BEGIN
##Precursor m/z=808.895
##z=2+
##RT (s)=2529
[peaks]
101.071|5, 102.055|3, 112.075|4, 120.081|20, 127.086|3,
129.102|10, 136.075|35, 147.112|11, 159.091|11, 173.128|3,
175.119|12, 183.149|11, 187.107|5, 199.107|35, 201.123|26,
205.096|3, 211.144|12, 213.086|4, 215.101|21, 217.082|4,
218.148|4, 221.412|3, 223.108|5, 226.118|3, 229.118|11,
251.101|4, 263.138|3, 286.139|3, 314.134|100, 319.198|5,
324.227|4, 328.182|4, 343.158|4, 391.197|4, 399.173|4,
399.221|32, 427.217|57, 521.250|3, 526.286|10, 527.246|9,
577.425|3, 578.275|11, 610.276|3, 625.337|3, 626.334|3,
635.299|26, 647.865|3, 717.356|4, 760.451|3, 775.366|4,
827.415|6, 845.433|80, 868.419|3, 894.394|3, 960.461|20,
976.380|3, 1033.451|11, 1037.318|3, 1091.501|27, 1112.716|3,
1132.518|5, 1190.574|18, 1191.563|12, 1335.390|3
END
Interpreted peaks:
y1 147.11
y2 218.15
y3 319.20
y5 521.25
y6 578.28
y7 635.30
y9 845.43
y10 960.46
y11 1091.50
y12 1190.57
b2 199.11
b3 314.13
b4 427.22
b5 526.29
y1-18 129.10
y2-17 201.12
y9-18 827.42
a3 286.14
a4 399.22
int. PL-28 183.15
int. VD-28 187.11
int. PL 211.14
int. DP 213.09
int. VD 215.10
int. DT 217.08
int. DI 229.12
int. PLGGSD 527.25
Hits:
1) (ac)-GVDIVMDPLGGSDTAK (confident, 99%)
Modifications: acetylation on the N-terminus
Molecular formula: C68H113N17O26S
Calculated mass: 1615.7763 Da
Explained intensity: 73%
Bonds covered: 12 of 15
Source protein: Synaptic vesicle membrane protein VAT-1 homolog (VAT1, Q99536)
Position in protein: 256-271
Neutral mass: 1615.775 Da

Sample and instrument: The material is from Homo sapiens. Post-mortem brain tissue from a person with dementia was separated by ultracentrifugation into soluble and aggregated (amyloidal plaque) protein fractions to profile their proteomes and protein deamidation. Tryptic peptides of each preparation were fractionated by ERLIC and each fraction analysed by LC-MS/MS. Conditions of this sample: run type: fraction series; material: post-mortem brain tissue; clinical group: dementia; fraction: ERLIC fraction 17. The protease used was trypsin. Dissociation method: HCD.